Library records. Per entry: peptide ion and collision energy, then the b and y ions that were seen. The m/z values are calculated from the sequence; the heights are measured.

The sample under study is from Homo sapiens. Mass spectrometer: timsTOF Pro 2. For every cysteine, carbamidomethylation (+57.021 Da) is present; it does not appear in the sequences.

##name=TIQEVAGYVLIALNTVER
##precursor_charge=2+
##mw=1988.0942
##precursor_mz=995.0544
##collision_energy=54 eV
ProductMz  rel. int.  label
343.198  100  b3
504.278  75  y4
915.526  69  y8
472.240  64  b4
1347.763  61  y12
1028.610  53  y9
802.442  48  y7
1127.678  47  y10
862.430  39  b8
571.309  14  b5
END

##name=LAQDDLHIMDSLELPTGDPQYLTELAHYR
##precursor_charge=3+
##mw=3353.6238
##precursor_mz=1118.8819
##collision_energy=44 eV
ProductMz  rel. int.  label
982.967  100  b18++
695.859  91  y11++
475.241  90  y3
741.351  88  b13++
1058.539  85  y18++
937.476  77  y16++
1002.537  74  y8
453.738  69  b8++
501.772  65  y8++
880.934  62  y15++
832.407  59  y14++
925.454  59  b17++
1165.600  58  y9
1406.702  57  y24++
753.373  56  y12++
788.405  55  y6
676.829  53  b12++
1233.597  46  b22++
846.419  44  b15++
543.241  41  b5
659.362  38  y5
656.325  35  b6
797.893  33  b14++
889.453  32  y7
1152.535  26  b10
793.384  18  b7
1481.694  15  b13
1390.711  11  y11
END

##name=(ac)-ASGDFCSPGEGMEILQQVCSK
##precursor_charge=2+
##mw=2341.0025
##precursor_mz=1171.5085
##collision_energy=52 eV
ProductMz  rel. int.  label
1050.383  100  b10
1104.572  96  y9
493.244  90  y4
394.175  83  y3
621.302  76  y5
862.445  76  y7
520.204  74  b5
975.529  66  y8
749.361  65  y6
373.135  63  b4
1367.488  61  b13
1575.750  52  y14
END

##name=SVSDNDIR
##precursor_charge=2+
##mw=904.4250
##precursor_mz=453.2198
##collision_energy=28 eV
ProductMz  rel. int.  label
719.332  100  y6
274.140  47  b3
517.273  34  y4
403.230  26  y3
632.300  22  y5
288.203  16  y2
END

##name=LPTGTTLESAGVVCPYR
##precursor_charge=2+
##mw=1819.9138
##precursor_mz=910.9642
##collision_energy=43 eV
ProductMz  rel. int.  label
595.266  100  y4
312.192  90  b3
921.461  86  y8
1028.526  86  b11
1008.493  73  y9
571.309  68  b6
813.435  68  b8
850.424  56  y7
971.504  56  b10
684.393  49  b7
435.235  47  y3
1226.663  47  b13
1137.536  40  y10
1250.620  40  y11
900.467  39  b9
1452.715  34  y13
1351.667  29  y12
694.334  13  y5
END

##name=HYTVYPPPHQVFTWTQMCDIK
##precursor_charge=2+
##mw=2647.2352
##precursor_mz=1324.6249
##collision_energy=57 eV
ProductMz  rel. int.  label
1329.597  100  y10
260.197  91  y2
761.362  77  b6
794.354  71  y6
666.295  69  y5
301.130  67  b2
501.246  66  b4
664.309  48  b5
1081.480  48  y8
END

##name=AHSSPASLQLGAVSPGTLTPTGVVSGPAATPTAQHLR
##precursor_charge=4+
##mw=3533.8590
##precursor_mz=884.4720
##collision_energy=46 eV
ProductMz  rel. int.  label
551.257  100  b6
440.220  83  b9++
425.262  81  y3
581.820  81  y11++
879.432  78  b9
1208.153  64  y25++
411.733  60  y7++
822.458  55  y7
497.775  49  y9++
319.648  44  b7++
1049.537  43  b11
1115.103  42  y23++
653.841  42  b14++
880.476  41  y18++
496.762  40  b10++
560.791  40  b12++
1328.724  39  y28++
376.190  38  b8++
525.272  38  b11++
725.405  37  y6
1120.575  36  b12
383.167  35  b4
638.289  34  b7
1306.675  34  b14
931.000  32  y19++
653.847  32  y13++
1158.619  32  y24++
1219.654  32  y12
296.135  31  b3
209.103  29  b2
992.516  29  b10
1115.097  28  b24++
831.950  25  y17++
288.203  24  y2
1235.651  24  b27++
703.381  24  y14++
751.373  24  b8
1065.563  24  b23++
1158.613  24  b25++
1272.182  22  y27++
923.506  22  y8
1066.577  21  y22++
624.358  21  y5
553.320  20  y4
1405.755  20  y14
1162.633  17  y11
1219.643  16  b13
1306.688  16  b29++
1306.686  12  y13
994.543  6  y9
1065.580  5  y10
END

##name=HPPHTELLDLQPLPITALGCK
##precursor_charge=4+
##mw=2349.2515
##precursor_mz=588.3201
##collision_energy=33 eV
ProductMz  rel. int.  label
762.418  100  y7
548.286  56  y5
859.471  50  y8
520.762  46  b9++
925.489  40  b8
1153.600  38  b10
364.165  37  y3
812.405  18  b7
649.334  5  y6
END

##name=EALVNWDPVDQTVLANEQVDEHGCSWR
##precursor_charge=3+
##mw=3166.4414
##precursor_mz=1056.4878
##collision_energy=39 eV
ProductMz  rel. int.  label
1228.051  100  y21++
573.243  90  y9++
900.410  87  y15++
828.389  84  b7
527.282  73  b5
713.362  65  b6
802.341  61  y6
413.239  60  b4
1122.011  54  y19++
850.876  50  y14++
1170.537  49  y20++
1427.646  48  y24++
1273.538  46  y10
1145.479  43  y9
314.171  42  b3
1321.090  41  y22++
931.384  27  y7
1378.112  26  y23++
END

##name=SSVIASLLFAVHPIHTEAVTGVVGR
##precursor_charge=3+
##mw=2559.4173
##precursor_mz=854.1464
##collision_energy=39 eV
ProductMz  rel. int.  label
786.436  100  y15++
989.567  87  b10
668.373  82  y13++
895.489  81  y17++
821.955  77  y16++
545.293  75  b6
786.948  72  b15++
1052.089  72  y20++
458.261  65  b5
952.031  64  y18++
901.994  63  b17++
563.304  61  y11++
687.415  57  y7
588.346  56  y6
1087.608  50  y21++
988.542  50  y10
1125.601  48  y11
1088.635  47  b11
771.461  46  b8
1335.738  45  y13
658.377  44  b7
387.224  44  b4
613.351  43  b12++
1008.573  42  y19++
736.902  42  y14++
887.495  38  y9
274.140  38  b3
758.452  37  y8
1144.150  35  y22++
487.299  26  y5
430.277  11  y4
END

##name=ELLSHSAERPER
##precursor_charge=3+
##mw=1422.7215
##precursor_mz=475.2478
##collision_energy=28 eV
ProductMz  rel. int.  label
591.305  100  y10++
534.763  44  y9++
401.214  30  y3
422.717  24  y7++
557.315  18  y4
625.312  18  b11++
491.247  17  y8++
647.847  15  y11++
379.201  13  y6++
304.162  11  y2
844.427  9  y7
686.358  8  y5
867.421  7  b8
757.395  6  y6
END